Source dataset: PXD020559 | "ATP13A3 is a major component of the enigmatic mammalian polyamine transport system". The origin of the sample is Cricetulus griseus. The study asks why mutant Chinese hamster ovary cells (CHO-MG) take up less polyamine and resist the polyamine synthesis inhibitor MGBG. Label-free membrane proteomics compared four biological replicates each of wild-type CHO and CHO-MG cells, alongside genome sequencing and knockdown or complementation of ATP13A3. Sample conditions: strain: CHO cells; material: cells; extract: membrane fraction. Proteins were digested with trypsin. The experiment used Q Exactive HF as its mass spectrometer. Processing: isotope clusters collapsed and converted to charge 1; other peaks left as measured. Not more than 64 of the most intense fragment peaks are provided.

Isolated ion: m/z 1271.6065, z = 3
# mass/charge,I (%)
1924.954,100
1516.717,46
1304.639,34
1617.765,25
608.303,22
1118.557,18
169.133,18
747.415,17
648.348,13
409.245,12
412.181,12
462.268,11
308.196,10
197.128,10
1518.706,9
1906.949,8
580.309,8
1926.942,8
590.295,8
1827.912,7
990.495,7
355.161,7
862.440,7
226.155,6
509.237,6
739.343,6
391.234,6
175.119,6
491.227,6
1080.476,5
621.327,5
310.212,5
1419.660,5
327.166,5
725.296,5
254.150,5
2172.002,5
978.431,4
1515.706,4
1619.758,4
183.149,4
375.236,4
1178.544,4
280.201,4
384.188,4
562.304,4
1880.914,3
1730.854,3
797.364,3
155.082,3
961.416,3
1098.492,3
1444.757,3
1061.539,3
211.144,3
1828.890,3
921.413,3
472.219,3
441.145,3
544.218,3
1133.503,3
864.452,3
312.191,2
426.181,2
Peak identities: {"155.082": "internal GP", "169.133": "internal PV-CO", "175.119": "y1", "183.149": "internal PI-CO", "197.128": "internal PV", "211.144": "internal PI", "254.150": "internal GPV", "308.196": "internal PPI", "310.212": "internal PVI", "312.191": "internal PIT", "327.166": "a4", "355.161": "b4", "375.236": "y3", "384.188": "a5", "409.245": "internal PPIT", "412.181": "b5", "462.268": "y4", "472.219": "internal PVMSG", "491.227": "b6-H2O", "509.237": "b6", "580.309": "a7", "590.295": "b7-H2O", "608.303": "b7", "621.327": "internal PPITPD", "648.348": "y5", "739.343": "b8", "747.415": "y6", "862.440": "y7", "990.495": "y8", "1061.539": "y9", "1080.476": "b12-H2O", "1098.492": "b12", "1118.557": "y10", "1304.639": "y11", "1419.660": "y12", "1516.717": "y13", "1617.765": "y14", "1730.854": "y15", "1827.912": "y16", "1906.949": "y17-H2O", "1924.954": "y17", "2172.002": "y19"}
Ranked matches:
1. SN(-nh3)GLGPVMSGNTAYPVISC(cam)PPITPDWGAQDVWSSLR (prob. 70%)
Neutral mass: 3811.798 Da